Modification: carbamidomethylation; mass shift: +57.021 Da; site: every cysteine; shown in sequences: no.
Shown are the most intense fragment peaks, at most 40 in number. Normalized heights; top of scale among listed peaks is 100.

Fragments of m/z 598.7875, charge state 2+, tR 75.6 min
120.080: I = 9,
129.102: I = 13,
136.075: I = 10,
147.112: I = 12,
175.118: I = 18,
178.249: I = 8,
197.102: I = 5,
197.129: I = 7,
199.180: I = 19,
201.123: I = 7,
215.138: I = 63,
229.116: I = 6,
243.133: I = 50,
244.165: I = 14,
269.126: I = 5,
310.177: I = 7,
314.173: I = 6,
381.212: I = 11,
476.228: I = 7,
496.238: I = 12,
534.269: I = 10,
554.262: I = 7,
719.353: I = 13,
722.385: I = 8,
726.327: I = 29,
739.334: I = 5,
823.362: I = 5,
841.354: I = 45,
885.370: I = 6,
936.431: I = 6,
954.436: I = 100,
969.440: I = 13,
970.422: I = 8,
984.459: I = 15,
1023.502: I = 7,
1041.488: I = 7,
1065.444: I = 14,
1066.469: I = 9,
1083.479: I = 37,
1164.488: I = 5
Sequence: IELDTEDAYK, probability 99%
Elemental formula: C52H81N11O21 | Precursor error: -0.3 ppm | Share of listed intensity explained: 64% | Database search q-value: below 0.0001 | Protein: Fatty acid synthase (fasn-1, P91871) | Protein positions: 1030-1039 | Species: Caenorhabditis elegans | Observed mass: 1195.560 Da | Residues the ladder does not order: T5-E6
Fragment assignments: 147.112 = y1 | 310.177 = y2 | 381.212 = y3 | 496.238 = y4 | 726.327 = y6 | 841.354 = y7 | 954.436 = y8 | 1083.479 = y9 | 243.133 = b2 | 129.102 = y1-H2O | 936.431 = y8-H2O | 215.138 = a2 | 201.123 = internal LD-CO | 229.116 = internal LD | 136.075 = Y immonium

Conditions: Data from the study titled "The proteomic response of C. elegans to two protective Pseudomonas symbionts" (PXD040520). This one is from Caenorhabditis elegans. Sample details: material: whole body; genotype: wild type; treatment: Escherichia coli OP50 (control); time: 12 h post L4 (young adult); medium: peptone-free medium plates. Protease: trypsin. Instrument: Orbitrap Fusion Lumos (fragmentation by HCD).